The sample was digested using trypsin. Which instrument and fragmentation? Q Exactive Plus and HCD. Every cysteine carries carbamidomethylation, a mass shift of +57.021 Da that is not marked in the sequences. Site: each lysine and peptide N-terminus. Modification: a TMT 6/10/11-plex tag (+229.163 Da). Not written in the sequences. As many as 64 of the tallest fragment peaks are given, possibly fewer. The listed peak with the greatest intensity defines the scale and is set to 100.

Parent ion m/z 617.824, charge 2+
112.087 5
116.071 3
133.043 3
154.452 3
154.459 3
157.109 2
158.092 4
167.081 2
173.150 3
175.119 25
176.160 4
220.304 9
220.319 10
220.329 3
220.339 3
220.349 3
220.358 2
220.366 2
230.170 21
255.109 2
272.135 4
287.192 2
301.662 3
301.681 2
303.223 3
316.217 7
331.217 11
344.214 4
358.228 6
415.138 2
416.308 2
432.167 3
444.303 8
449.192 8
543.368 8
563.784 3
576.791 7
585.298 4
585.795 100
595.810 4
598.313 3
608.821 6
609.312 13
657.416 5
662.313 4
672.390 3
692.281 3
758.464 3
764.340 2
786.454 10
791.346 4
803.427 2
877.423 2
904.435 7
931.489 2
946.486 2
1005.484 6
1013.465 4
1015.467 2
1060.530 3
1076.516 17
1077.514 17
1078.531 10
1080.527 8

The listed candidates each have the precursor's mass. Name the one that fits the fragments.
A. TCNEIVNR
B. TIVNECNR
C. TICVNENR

B - TIVNECNR. Matched b and y ions: 5 for A, 12 for B and 7 for C.

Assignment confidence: 99%
Peak assignments: 112.087 -> R-NH3 immonium | 133.043 -> C(cam) immonium | 157.109 -> y1-H2O | 158.092 -> y1-NH3 | 175.119 -> y1 | 230.170 -> intact tag | 272.135 -> y2-NH3 | 303.223 -> a1 | 331.217 -> b1 | 416.308 -> a2 | 432.167 -> y3-NH3 | 444.303 -> b2 | 449.192 -> y3 | 543.368 -> b3 | 608.821 -> precursor-H2O(2+) | 609.312 -> precursor-NH3(2+) | 657.416 -> b4 | 692.281 -> y5 | 758.464 -> a5 | 786.454 -> b5 | 791.346 -> y6 | 904.435 -> y7 | 946.486 -> b6 | 1060.530 -> b7